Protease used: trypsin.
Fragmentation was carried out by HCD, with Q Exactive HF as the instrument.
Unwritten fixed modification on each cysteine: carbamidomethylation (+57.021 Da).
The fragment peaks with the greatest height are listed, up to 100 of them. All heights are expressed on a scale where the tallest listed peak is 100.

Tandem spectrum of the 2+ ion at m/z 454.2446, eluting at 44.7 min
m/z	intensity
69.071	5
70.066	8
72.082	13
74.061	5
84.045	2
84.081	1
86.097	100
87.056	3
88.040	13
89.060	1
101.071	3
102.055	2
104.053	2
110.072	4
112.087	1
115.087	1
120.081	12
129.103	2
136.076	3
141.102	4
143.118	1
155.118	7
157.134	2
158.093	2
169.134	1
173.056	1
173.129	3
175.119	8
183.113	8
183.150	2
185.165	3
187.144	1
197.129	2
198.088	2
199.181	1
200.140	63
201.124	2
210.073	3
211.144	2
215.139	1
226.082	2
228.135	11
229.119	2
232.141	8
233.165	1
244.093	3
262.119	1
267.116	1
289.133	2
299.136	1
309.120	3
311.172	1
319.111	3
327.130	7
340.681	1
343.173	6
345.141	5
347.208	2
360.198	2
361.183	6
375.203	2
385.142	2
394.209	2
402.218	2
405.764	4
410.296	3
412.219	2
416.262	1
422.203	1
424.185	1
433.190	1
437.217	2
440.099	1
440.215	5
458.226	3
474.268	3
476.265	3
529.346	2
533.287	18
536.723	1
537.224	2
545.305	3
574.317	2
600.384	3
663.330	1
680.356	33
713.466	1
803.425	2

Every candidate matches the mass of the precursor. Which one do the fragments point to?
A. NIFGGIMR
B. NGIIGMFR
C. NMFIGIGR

The answer is A, NIFGGIMR. Looking at matched b and y ions, we get 7 for A, 1 for B and 2 for C.

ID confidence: 85%
Peak identities:
* 86.097 = Imm-L/I
* 200.140 = a(2)
* 680.356 = y(6)
* 533.287 = y(5)
* 120.081 = Imm-F
* 228.135 = b(2)
* 175.119 = y(1)
* 476.265 = y(4)
* 87.056 = a(1)
* 289.133 = y(2)-17
* 375.203 = b(3)
* 402.218 = y(3)-17
* 347.208 = a(3)
* 104.053 = Imm-M
* 158.093 = y(1)-17
* 262.119 = internal FGG
* 340.681 = y(6)^2
* 112.087 = Imm-R-17
* 663.330 = y(6)-17